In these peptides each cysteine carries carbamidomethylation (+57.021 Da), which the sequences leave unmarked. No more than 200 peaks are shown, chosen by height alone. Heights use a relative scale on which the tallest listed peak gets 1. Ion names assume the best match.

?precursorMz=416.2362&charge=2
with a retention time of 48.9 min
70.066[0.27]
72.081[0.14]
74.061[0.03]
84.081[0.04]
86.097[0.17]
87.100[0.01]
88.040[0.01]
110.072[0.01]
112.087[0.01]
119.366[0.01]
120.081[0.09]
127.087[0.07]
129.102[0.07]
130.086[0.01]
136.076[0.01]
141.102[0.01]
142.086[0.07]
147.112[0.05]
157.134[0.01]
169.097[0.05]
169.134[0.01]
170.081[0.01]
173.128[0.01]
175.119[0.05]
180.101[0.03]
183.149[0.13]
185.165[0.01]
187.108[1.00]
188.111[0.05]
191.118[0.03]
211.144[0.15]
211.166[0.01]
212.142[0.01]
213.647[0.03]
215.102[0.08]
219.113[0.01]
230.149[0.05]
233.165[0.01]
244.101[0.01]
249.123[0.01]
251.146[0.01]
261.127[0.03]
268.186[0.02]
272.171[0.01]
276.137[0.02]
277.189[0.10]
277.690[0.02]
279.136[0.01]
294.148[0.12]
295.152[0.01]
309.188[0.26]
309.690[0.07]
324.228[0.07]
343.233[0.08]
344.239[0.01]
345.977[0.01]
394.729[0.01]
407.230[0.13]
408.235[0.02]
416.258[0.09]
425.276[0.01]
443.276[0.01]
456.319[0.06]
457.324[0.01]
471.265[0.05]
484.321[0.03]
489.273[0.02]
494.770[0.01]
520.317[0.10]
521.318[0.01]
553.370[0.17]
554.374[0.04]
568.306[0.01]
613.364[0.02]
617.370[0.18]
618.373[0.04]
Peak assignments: 147.112 is y1 +K; 294.148 is y2 +M(+15.99); 407.230 is y3 +L; 520.317 is y4 +L; 617.370 is y5 +P; 309.188 is y5 2+; 215.102 is b2 +DV; 129.102 is y1-H2O; 130.086 is y1-NH3; 230.149 is y2-CH4SO; 276.137 is y2-H2O; 343.233 is y3-CH4SO; 456.319 is y4-CH4SO; 553.370 is y5-CH4SO; 277.189 is y5-CH4SO 2+; 88.040 is a1; 187.108 is a2; 183.149 is PL-CO internal; 211.144 is PL internal; 261.127 is LM(+15.99) internal; 324.228 is PLL internal; 471.265 is PLLM(+15.99) internal; 70.066 is P immonium; 72.081 is V immonium; 84.081 is K-NH3 immonium; 86.097 is L/I immonium; 87.100 is L/I immonium M+1; 188.111 is a2 M+1; 277.690 is y5-CH4SO 2+ M+1; 295.152 is y2 M+1; 309.690 is y5 2+ M+1; 344.239 is y3-CH4SO M+1; 408.235 is y3 M+1; 457.324 is y4-CH4SO M+1; 521.318 is y4 M+1; 554.374 is y5-CH4SO M+1; 618.373 is y5 M+1
Candidates, best first:
1. DVPLLM(+15.99)K (confident)
Modified residues: oxidation on M6
Formula: C37H66N8O11S
Stretches of unproven order: D1-V2

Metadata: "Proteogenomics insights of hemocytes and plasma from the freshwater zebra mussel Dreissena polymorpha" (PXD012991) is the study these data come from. Sample species: Dreissena polymorpha. The proteins had been digested by trypsin. Acquisition instrument: Q Exactive.